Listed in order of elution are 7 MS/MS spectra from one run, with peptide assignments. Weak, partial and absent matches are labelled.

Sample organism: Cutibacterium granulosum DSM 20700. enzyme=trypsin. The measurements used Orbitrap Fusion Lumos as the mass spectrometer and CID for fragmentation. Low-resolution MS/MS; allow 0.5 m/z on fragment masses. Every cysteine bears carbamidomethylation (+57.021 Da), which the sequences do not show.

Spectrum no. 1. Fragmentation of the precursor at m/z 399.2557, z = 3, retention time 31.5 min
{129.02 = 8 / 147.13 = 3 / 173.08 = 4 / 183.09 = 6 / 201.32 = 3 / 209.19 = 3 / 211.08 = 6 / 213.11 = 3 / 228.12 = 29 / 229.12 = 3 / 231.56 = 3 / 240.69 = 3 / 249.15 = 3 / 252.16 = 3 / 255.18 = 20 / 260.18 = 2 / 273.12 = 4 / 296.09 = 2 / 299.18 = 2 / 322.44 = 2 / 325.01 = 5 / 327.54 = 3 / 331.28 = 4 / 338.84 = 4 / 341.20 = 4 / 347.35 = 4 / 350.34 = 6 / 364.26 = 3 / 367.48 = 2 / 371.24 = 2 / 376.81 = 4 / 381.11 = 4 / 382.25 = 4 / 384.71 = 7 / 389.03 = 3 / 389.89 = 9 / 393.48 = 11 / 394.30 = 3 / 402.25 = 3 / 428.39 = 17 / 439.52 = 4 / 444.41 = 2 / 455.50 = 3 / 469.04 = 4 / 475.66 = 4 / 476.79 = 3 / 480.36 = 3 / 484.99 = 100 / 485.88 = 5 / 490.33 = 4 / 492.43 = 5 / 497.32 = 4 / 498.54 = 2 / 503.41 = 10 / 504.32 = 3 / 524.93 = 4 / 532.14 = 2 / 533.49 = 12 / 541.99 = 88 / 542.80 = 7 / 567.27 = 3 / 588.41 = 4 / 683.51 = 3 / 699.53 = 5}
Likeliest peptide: INIRPVTAAIK (99%)
Protein: DNA-directed RNA polymerase subunit beta (rpoB, U1GE03) | Residues whose order the peaks leave open: P5-V6
Assignments:
{129.02 = 8 = none / 147.13 = 3 = y1 / 173.08 = 4 = none / 183.09 = 6 = none / 201.32 = 3 = none / 209.19 = 3 = none / 211.08 = 6 = none / 213.11 = 3 = none / 228.12 = 29 = b2 / 229.12 = 3 = none / 231.56 = 3 = none / 240.69 = 3 = none / 249.15 = 3 = none / 252.16 = 3 = none / 255.18 = 20 = none / 260.18 = 2 = y2 / 273.12 = 4 = none / 296.09 = 2 = none / 299.18 = 2 = none / 322.44 = 2 = none / 325.01 = 5 = none / 327.54 = 3 = none / 331.28 = 4 = y3 / 338.84 = 4 = none / 341.20 = 4 = none / 347.35 = 4 = none / 350.34 = 6 = none / 364.26 = 3 = none / 367.48 = 2 = none / 371.24 = 2 = none / 376.81 = 4 = none / 381.11 = 4 = none / 382.25 = 4 = none / 384.71 = 7 = none / 389.03 = 3 = none / 389.89 = 9 = none / 393.48 = 11 = parent-H2O+++ / 394.30 = 3 = none / 402.25 = 3 = y4 / 428.39 = 17 = y8++ / 439.52 = 4 = none / 444.41 = 2 = none / 455.50 = 3 = none / 469.04 = 4 = none / 475.66 = 4 = none / 476.79 = 3 = none / 480.36 = 3 = none / 484.99 = 100 = y9++ / 485.88 = 5 = none / 490.33 = 4 = none / 492.43 = 5 = none / 497.32 = 4 = b4 / 498.54 = 2 = none / 503.41 = 10 = y5 / 504.32 = 3 = y5 13C / 524.93 = 4 = none / 532.14 = 2 = none / 533.49 = 12 = none / 541.99 = 88 = y10++ / 542.80 = 7 = none / 567.27 = 3 = none / 588.41 = 4 = none / 683.51 = 3 = none / 699.53 = 5 = y7}

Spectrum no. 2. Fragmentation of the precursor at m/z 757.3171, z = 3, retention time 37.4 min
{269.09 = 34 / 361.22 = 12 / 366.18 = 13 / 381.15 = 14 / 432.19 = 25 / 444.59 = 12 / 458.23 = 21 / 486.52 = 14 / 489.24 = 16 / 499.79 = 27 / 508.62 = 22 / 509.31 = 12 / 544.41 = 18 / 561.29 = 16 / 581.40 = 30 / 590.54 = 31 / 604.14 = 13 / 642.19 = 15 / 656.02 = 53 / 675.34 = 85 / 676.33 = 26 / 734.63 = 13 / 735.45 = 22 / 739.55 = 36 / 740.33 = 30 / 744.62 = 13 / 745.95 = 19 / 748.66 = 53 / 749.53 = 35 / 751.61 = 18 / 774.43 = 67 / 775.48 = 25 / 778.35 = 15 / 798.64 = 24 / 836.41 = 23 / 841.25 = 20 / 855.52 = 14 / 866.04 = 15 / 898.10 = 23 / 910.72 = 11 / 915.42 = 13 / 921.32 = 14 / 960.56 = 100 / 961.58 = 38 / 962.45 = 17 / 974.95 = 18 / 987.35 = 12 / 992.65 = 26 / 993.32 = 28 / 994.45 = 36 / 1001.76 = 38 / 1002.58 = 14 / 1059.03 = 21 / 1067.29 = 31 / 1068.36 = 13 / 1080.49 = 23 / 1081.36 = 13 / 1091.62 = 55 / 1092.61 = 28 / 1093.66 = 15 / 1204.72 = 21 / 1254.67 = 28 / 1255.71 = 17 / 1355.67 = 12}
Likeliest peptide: HMN[Deamidated]GYSSHTYMWVNEAGER (95%)
Protein: Catalase (H641_01728, U1GMU8) | Residues whose order the peaks leave open: N3-Y5, G17-R19
Assignments:
{269.09 = 34 = b2 / 361.22 = 12 = y3 / 366.18 = 13 = b3-H2O / 381.15 = 14 = none / 432.19 = 25 = y4 / 444.59 = 12 = none / 458.23 = 21 = b8++ / 486.52 = 14 = none / 489.24 = 16 = none / 499.79 = 27 = b9-H2O++ or b12+++ / 508.62 = 22 = b9++ / 509.31 = 12 = none / 544.41 = 18 = none / 561.29 = 16 = y5 / 581.40 = 30 = b10-H2O++ / 590.54 = 31 = b10++ / 604.14 = 13 = b5 / 642.19 = 15 = none / 656.02 = 53 = b11++ / 675.34 = 85 = y6 / 676.33 = 26 = y6 13C / 734.63 = 13 = none / 735.45 = 22 = none / 739.55 = 36 = none / 740.33 = 30 = none / 744.62 = 13 = none / 745.95 = 19 = none / 748.66 = 53 = b12++ / 749.53 = 35 = none / 751.61 = 18 = parent-H2O+++ / 774.43 = 67 = y7 / 775.48 = 25 = y7 13C / 778.35 = 15 = b7 / 798.64 = 24 = b13++ / 836.41 = 23 = none / 841.25 = 20 = none / 855.52 = 14 = b14++ / 866.04 = 15 = none / 898.10 = 23 = none / 910.72 = 11 = none / 915.42 = 13 = b8 or y15++ / 921.32 = 14 = none / 960.56 = 100 = y8 / 961.58 = 38 = y8 13C / 962.45 = 17 = none / 974.95 = 18 = b17-H2O++ / 987.35 = 12 = none / 992.65 = 26 = y17-H2O++ / 993.32 = 28 = none / 994.45 = 36 = none / 1001.76 = 38 = y17++ / 1002.58 = 14 = none / 1059.03 = 21 = none / 1067.29 = 31 = y18++ / 1068.36 = 13 = none / 1080.49 = 23 = none / 1081.36 = 13 = none / 1091.62 = 55 = y9 / 1092.61 = 28 = y9 13C / 1093.66 = 15 = none / 1204.72 = 21 = none / 1254.67 = 28 = y10 / 1255.71 = 17 = y10 13C / 1355.67 = 12 = y11}

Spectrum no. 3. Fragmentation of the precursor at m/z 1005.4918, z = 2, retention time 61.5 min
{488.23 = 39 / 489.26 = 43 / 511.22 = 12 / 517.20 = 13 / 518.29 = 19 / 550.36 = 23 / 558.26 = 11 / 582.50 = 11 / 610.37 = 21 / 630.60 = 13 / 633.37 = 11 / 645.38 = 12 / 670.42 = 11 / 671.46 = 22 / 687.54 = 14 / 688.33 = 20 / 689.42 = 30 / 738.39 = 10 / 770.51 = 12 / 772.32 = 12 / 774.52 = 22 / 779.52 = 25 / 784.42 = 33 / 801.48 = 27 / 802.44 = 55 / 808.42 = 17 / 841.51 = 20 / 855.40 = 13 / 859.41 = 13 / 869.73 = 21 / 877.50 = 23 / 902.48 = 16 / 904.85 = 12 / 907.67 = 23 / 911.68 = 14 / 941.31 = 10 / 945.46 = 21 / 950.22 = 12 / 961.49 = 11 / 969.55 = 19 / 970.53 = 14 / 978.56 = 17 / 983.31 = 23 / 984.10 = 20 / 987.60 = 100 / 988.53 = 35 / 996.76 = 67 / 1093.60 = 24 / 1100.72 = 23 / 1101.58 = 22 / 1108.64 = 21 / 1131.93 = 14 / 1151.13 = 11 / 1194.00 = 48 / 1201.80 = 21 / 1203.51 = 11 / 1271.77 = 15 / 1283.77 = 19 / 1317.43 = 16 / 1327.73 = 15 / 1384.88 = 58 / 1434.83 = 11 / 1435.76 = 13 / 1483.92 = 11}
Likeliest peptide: YLNIAYYGDGAYGVEAAAK as its M+1 isotope (60%)
Assignments:
{488.23 = 39 = none / 489.26 = 43 = y5 / 511.22 = 12 = none / 517.20 = 13 = none / 518.29 = 19 = none / 550.36 = 23 = none / 558.26 = 11 = b5-NH3 / 582.50 = 11 = none / 610.37 = 21 = none / 630.60 = 13 = none / 633.37 = 11 = none / 645.38 = 12 = y7 / 670.42 = 11 = none / 671.46 = 22 = none / 687.54 = 14 = none / 688.33 = 20 = none / 689.42 = 30 = none / 738.39 = 10 = b6 / 770.51 = 12 = none / 772.32 = 12 = none / 774.52 = 22 = none / 779.52 = 25 = none / 784.42 = 33 = none / 801.48 = 27 = none / 802.44 = 55 = none / 808.42 = 17 = y8 / 841.51 = 20 = none / 855.40 = 13 = none / 859.41 = 13 = none / 869.73 = 21 = none / 877.50 = 23 = none / 902.48 = 16 = none / 904.85 = 12 = none / 907.67 = 23 = none / 911.68 = 14 = none / 941.31 = 10 = none / 945.46 = 21 = none / 950.22 = 12 = none / 961.49 = 11 = none / 969.55 = 19 = none / 970.53 = 14 = none / 978.56 = 17 = none / 983.31 = 23 = none / 984.10 = 20 = none / 987.60 = 100 = none / 988.53 = 35 = none / 996.76 = 67 = none / 1093.60 = 24 = none / 1100.72 = 23 = none / 1101.58 = 22 = none / 1108.64 = 21 = y12 / 1131.93 = 14 = none / 1151.13 = 11 = none / 1194.00 = 48 = none / 1201.80 = 21 = b11 / 1203.51 = 11 = none / 1271.77 = 15 = y13 / 1283.77 = 19 = none / 1317.43 = 16 = none / 1327.73 = 15 = none / 1384.88 = 58 = none / 1434.83 = 11 = y14 / 1435.76 = 13 = y14 13C / 1483.92 = 11 = none}

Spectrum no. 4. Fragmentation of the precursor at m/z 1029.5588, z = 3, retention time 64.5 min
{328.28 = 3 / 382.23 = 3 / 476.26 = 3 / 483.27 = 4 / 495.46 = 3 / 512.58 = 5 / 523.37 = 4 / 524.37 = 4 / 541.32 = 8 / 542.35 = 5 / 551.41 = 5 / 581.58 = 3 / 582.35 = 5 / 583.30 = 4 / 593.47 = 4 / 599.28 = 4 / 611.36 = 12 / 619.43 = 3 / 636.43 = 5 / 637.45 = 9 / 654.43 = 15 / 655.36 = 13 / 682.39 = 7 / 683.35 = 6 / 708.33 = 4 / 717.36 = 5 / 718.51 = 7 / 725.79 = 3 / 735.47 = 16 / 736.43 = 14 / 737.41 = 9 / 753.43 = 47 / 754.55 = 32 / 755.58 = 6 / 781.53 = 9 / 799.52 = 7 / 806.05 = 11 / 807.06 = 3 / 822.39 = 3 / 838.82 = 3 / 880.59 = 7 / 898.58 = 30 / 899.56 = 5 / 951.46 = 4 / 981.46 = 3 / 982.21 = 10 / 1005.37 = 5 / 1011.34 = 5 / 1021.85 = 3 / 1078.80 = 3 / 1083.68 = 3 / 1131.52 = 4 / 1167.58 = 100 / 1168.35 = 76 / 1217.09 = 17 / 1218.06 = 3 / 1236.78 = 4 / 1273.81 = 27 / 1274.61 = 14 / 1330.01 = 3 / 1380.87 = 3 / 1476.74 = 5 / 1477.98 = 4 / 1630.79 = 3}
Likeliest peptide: AAPSTILVPVETPSIPPAADEQ[Deamidated]SVAAELRR (35%)
Assignments:
{328.28 = 3 = none / 382.23 = 3 = none / 476.26 = 3 = none / 483.27 = 4 = none / 495.46 = 3 = none / 512.58 = 5 = none / 523.37 = 4 = b6-H2O / 524.37 = 4 = none / 541.32 = 8 = b6 / 542.35 = 5 = none / 551.41 = 5 = none / 581.58 = 3 = none / 582.35 = 5 = none / 583.30 = 4 = none / 593.47 = 4 = none / 599.28 = 4 = none / 611.36 = 12 = none / 619.43 = 3 = none / 636.43 = 5 = b7-H2O / 637.45 = 9 = none / 654.43 = 15 = b7 / 655.36 = 13 = none / 682.39 = 7 = none / 683.35 = 6 = none / 708.33 = 4 = none / 717.36 = 5 = none / 718.51 = 7 = none / 725.79 = 3 = none / 735.47 = 16 = b8-H2O / 736.43 = 14 = none / 737.41 = 9 = none / 753.43 = 47 = b8 / 754.55 = 32 = none / 755.58 = 6 = none / 781.53 = 9 = none / 799.52 = 7 = none / 806.05 = 11 = y15++ / 807.06 = 3 = none / 822.39 = 3 = none / 838.82 = 3 = none / 880.59 = 7 = none / 898.58 = 30 = none / 899.56 = 5 = none / 951.46 = 4 = none / 981.46 = 3 = none / 982.21 = 10 = y28+++ / 1005.37 = 5 = y19++ / 1011.34 = 5 = none / 1021.85 = 3 = none / 1078.80 = 3 = b11 / 1083.68 = 3 = none / 1131.52 = 4 = none / 1167.58 = 100 = y22++ / 1168.35 = 76 = none / 1217.09 = 17 = y23++ / 1218.06 = 3 = none / 1236.78 = 4 = none / 1273.81 = 27 = y24++ / 1274.61 = 14 = none / 1330.01 = 3 = none / 1380.87 = 3 = y26++ / 1476.74 = 5 = b15 / 1477.98 = 4 = none / 1630.79 = 3 = none}

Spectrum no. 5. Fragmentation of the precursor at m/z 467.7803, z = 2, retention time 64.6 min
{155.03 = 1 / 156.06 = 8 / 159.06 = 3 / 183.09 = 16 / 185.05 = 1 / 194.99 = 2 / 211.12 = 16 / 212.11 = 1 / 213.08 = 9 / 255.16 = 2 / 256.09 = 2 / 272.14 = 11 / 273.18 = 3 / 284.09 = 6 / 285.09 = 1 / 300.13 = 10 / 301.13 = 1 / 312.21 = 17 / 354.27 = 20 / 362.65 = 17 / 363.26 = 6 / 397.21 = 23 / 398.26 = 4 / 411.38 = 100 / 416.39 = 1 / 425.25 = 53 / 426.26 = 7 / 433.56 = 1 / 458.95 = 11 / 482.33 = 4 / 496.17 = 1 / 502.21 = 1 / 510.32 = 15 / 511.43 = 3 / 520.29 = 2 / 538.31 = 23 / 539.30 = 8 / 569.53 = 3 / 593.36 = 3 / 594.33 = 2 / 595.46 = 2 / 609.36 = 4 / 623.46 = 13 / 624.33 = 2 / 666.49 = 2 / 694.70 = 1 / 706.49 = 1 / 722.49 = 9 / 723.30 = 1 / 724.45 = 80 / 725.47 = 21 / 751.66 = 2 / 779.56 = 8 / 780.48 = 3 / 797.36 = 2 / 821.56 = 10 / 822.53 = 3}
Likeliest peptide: LPWILVGH (99%)
Protein: Hydrolase, alpha/beta fold family protein (H641_07702, U1EVI8) | Residues whose order the peaks leave open: none
Assignments:
{155.03 = 1 = none / 156.06 = 8 = y1 / 159.06 = 3 = imm W / 183.09 = 16 = a2 / 185.05 = 1 = none / 194.99 = 2 = none / 211.12 = 16 = b2 / 212.11 = 1 = none / 213.08 = 9 = y2 / 255.16 = 2 = none / 256.09 = 2 = none / 272.14 = 11 = none / 273.18 = 3 = none / 284.09 = 6 = none / 285.09 = 1 = none / 300.13 = 10 = none / 301.13 = 1 = none / 312.21 = 17 = y3 / 354.27 = 20 = none / 362.65 = 17 = y6++ / 363.26 = 6 = none / 397.21 = 23 = b3 / 398.26 = 4 = b3 13C / 411.38 = 100 = y7++ / 416.39 = 1 = none / 425.25 = 53 = y4 / 426.26 = 7 = y4 13C / 433.56 = 1 = none / 458.95 = 11 = parent-H2O++ / 482.33 = 4 = a4 / 496.17 = 1 = none / 502.21 = 1 = none / 510.32 = 15 = b4 / 511.43 = 3 = b4 13C / 520.29 = 2 = none / 538.31 = 23 = y5 / 539.30 = 8 = y5 13C / 569.53 = 3 = none / 593.36 = 3 = none / 594.33 = 2 = none / 595.46 = 2 = none / 609.36 = 4 = none / 623.46 = 13 = b5 / 624.33 = 2 = b5 13C / 666.49 = 2 = none / 694.70 = 1 = none / 706.49 = 1 = none / 722.49 = 9 = b6 / 723.30 = 1 = b6 13C / 724.45 = 80 = y6 / 725.47 = 21 = y6 13C / 751.66 = 2 = none / 779.56 = 8 = b7 / 780.48 = 3 = b7 13C / 797.36 = 2 = none / 821.56 = 10 = y7 / 822.53 = 3 = y7 13C}

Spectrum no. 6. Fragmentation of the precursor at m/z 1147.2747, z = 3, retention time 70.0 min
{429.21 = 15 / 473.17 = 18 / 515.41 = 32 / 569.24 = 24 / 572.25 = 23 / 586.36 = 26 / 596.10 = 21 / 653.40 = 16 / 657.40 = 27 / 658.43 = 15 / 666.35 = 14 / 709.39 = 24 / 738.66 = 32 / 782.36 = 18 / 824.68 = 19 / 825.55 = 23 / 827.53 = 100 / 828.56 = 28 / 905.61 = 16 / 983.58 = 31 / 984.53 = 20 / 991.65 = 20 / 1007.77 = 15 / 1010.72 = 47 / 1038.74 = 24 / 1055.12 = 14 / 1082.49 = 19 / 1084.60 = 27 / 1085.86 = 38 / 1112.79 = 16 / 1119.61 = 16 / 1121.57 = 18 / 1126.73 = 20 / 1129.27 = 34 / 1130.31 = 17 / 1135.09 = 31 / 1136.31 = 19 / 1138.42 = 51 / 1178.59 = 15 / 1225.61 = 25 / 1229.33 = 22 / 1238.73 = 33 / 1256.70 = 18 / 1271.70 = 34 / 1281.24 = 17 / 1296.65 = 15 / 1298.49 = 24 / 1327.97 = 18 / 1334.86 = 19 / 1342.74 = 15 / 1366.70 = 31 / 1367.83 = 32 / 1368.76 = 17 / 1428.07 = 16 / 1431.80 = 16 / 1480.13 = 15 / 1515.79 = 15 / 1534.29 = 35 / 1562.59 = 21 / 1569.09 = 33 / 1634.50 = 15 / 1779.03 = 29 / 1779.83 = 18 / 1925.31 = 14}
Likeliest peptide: SIIDAAEASGDLKPGGTIVEATSGN[Deamidated]TGVGLALVGAAR (55%) / SIIDAAEASGDLKPGGTIVEATSGNTGVGLALVGAAR as its M+1 isotope (15%)
Assignments under the best match:
{429.21 = 15 = b4 / 473.17 = 18 = y5 / 515.41 = 32 = none / 569.24 = 24 = y6-NH3 / 572.25 = 23 = b12++ / 586.36 = 26 = y6 / 596.10 = 21 = none / 653.40 = 16 = none / 657.40 = 27 = y7 / 658.43 = 15 = y7 13C / 666.35 = 14 = none / 709.39 = 24 = none / 738.66 = 32 = none / 782.36 = 18 = none / 824.68 = 19 = none / 825.55 = 23 = none / 827.53 = 100 = y9 / 828.56 = 28 = y9 13C / 905.61 = 16 = none / 983.58 = 31 = y11 / 984.53 = 20 = y11 13C / 991.65 = 20 = none / 1007.77 = 15 = none / 1010.72 = 47 = none / 1038.74 = 24 = none / 1055.12 = 14 = none / 1082.49 = 19 = none / 1084.60 = 27 = y12 / 1085.86 = 38 = none / 1112.79 = 16 = none / 1119.61 = 16 = none / 1121.57 = 18 = b24++ / 1126.73 = 20 = none / 1129.27 = 34 = none / 1130.31 = 17 = none / 1135.09 = 31 = none / 1136.31 = 19 = none / 1138.42 = 51 = none / 1178.59 = 15 = b25++ / 1225.61 = 25 = none / 1229.33 = 22 = b26++ / 1238.73 = 33 = none / 1256.70 = 18 = y14 / 1271.70 = 34 = b13 / 1281.24 = 17 = none / 1296.65 = 15 = none / 1298.49 = 24 = none / 1327.97 = 18 = none / 1334.86 = 19 = none / 1342.74 = 15 = none / 1366.70 = 31 = none / 1367.83 = 32 = none / 1368.76 = 17 = none / 1428.07 = 16 = b31++ / 1431.80 = 16 = none / 1480.13 = 15 = none / 1515.79 = 15 = y17 / 1534.29 = 35 = b33++ / 1562.59 = 21 = b34++ / 1569.09 = 33 = none / 1634.50 = 15 = none / 1779.03 = 29 = none / 1779.83 = 18 = none / 1925.31 = 14 = none}

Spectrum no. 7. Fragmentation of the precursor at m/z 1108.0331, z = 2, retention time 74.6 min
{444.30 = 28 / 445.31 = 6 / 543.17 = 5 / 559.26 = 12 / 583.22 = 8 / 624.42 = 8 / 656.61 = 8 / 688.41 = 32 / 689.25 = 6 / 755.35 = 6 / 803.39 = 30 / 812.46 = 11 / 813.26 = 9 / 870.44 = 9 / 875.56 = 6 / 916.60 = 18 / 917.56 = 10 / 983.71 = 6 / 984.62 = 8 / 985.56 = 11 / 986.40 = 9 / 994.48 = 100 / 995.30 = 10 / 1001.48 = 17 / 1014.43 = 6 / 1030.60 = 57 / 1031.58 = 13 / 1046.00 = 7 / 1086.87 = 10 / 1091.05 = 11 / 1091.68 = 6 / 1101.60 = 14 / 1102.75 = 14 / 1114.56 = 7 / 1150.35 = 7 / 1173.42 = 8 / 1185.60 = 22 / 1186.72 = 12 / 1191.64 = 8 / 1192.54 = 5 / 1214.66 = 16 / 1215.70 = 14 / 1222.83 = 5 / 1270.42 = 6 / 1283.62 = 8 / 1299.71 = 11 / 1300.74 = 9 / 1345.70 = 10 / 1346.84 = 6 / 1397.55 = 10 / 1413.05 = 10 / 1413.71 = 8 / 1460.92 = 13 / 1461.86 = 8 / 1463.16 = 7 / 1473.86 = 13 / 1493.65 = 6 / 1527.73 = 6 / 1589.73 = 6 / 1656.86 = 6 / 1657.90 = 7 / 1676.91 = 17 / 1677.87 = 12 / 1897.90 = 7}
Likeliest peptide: DIPNVSEDMLANLDEN[Deamidated]GIVR (95%)
Protein: DNA-directed RNA polymerase subunit beta (rpoB, U1GE03) | Residues whose order the peaks leave open: D1-V5, G17-R20
Assignments:
{444.30 = 28 = y4 / 445.31 = 6 = y4 13C / 543.17 = 5 = none / 559.26 = 12 = y5 / 583.22 = 8 = none / 624.42 = 8 = none / 656.61 = 8 = none / 688.41 = 32 = y6 / 689.25 = 6 = y6 13C / 755.35 = 6 = b7 / 803.39 = 30 = y7 / 812.46 = 11 = none / 813.26 = 9 = none / 870.44 = 9 = b8 / 875.56 = 6 = none / 916.60 = 18 = y8 / 917.56 = 10 = y8 13C / 983.71 = 6 = none / 984.62 = 8 = b9-NH3 / 985.56 = 11 = none / 986.40 = 9 = none / 994.48 = 100 = none / 995.30 = 10 = none / 1001.48 = 17 = b9 / 1014.43 = 6 = none / 1030.60 = 57 = y9 / 1031.58 = 13 = y9 13C / 1046.00 = 7 = none / 1086.87 = 10 = none / 1091.05 = 11 = none / 1091.68 = 6 = none / 1101.60 = 14 = y10 / 1102.75 = 14 = none / 1114.56 = 7 = b10 / 1150.35 = 7 = none / 1173.42 = 8 = none / 1185.60 = 22 = b11 / 1186.72 = 12 = b11 13C / 1191.64 = 8 = none / 1192.54 = 5 = none / 1214.66 = 16 = y11 / 1215.70 = 14 = y11 13C / 1222.83 = 5 = none / 1270.42 = 6 = none / 1283.62 = 8 = none / 1299.71 = 11 = b12 / 1300.74 = 9 = b12 13C / 1345.70 = 10 = y12 / 1346.84 = 6 = y12 13C / 1397.55 = 10 = none / 1413.05 = 10 = none / 1413.71 = 8 = none / 1460.92 = 13 = y13 / 1461.86 = 8 = y13 13C / 1463.16 = 7 = none / 1473.86 = 13 = none / 1493.65 = 6 = none / 1527.73 = 6 = b14 / 1589.73 = 6 = y14 / 1656.86 = 6 = b15 / 1657.90 = 7 = b15 13C / 1676.91 = 17 = y15 / 1677.87 = 12 = y15 13C / 1897.90 = 7 = none}